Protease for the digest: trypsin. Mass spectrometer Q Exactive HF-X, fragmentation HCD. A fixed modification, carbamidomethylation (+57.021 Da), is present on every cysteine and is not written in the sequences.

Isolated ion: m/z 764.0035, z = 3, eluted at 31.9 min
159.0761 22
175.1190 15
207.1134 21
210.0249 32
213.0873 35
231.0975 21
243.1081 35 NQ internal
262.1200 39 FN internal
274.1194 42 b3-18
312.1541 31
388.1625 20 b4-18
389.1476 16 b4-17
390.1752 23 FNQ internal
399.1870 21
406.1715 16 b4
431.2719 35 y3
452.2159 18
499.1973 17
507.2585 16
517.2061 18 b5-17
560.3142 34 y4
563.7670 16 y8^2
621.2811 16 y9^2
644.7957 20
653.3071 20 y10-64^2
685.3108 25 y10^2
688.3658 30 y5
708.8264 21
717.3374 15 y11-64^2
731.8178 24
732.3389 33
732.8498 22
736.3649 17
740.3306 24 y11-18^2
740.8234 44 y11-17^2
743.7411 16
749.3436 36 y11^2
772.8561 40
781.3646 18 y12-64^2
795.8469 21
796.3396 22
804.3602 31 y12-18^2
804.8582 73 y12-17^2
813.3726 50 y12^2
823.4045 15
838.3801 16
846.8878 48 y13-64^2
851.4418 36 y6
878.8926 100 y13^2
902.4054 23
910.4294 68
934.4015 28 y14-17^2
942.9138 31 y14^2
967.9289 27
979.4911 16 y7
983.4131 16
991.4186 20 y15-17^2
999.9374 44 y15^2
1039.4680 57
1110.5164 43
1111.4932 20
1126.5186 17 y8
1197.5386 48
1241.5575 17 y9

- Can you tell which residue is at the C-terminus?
  K = lysine.

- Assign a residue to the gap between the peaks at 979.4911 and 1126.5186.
  The interval measures 147.0275 and matches methionine (M) with oxidation, residue mass 147.0354.

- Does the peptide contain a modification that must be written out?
  Yes. Present: oxidation on M11.

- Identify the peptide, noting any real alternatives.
  GSFNQMQQQDM(ox)QYQEQRK (firm, 99%)
Likely also present: ETVSAESSTQCLSK/2 at m/z 763.85, with b2 231.0975, y4 507.2585, y6 736.3649, y8 910.4294, y9 1039.4680, y11 1197.5386